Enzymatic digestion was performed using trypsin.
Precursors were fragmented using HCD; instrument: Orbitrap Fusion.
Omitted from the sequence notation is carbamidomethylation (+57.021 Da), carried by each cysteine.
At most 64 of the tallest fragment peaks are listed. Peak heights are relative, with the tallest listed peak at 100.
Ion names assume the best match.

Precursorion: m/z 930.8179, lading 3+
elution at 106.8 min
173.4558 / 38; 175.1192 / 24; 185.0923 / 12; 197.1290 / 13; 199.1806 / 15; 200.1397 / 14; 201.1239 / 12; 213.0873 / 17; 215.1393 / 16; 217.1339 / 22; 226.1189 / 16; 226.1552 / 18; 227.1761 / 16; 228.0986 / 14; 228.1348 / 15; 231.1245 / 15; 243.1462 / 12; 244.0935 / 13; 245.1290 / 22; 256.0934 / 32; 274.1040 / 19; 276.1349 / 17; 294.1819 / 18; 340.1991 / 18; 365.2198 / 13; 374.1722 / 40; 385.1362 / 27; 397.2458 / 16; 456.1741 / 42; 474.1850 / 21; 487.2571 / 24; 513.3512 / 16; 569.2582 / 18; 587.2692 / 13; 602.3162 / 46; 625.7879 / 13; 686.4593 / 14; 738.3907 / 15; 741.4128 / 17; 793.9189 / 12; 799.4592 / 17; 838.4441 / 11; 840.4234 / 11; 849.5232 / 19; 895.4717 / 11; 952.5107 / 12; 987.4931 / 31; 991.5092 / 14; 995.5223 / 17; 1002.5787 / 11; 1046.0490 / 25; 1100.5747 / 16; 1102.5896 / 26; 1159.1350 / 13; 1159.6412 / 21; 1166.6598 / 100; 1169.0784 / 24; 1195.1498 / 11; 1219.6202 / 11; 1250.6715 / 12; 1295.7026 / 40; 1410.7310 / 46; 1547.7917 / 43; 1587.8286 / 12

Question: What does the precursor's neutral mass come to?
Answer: Taking the proton mass 1.00728 off the m/z and then multiplying by 3 gives 2789.432 Da.

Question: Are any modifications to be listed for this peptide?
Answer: Yes, list deamidation on N1.

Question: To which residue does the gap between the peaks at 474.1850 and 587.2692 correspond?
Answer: gap=113.0842; residue=leucine or isoleucine (L/I); residue mass=113.0841

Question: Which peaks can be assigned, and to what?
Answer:
175.1192	y1
197.1290	internal LT-H2O
199.1806	internal LL-CO
200.1397	internal IN-CO
201.1239	internal SI
215.1393	internal LT
227.1761	internal LL
228.1348	internal IN
243.1462	internal NK
256.0934	b3-H2O
274.1040	b3
385.1362	b4-H2O
456.1741	b5-H2O
474.1850	b5
569.2582	b6-H2O
587.2692	b6
686.4593	y6
838.4441	y14++
849.5232	y7
895.4717	y15++
995.5223	y17++
1046.0490	y18++
1102.5896	y19++
1159.1350	y20++
1159.6412	y20++ isotope
1166.6598	y10
1250.6715	y22-NH3++
1295.7026	y11
1410.7310	y12
1547.7917	y13

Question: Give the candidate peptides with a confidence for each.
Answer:
- N(deam)GTEALLTSINKHDEPGYYSVLLVR (95%)

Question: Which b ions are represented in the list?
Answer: b3, b5 and b6.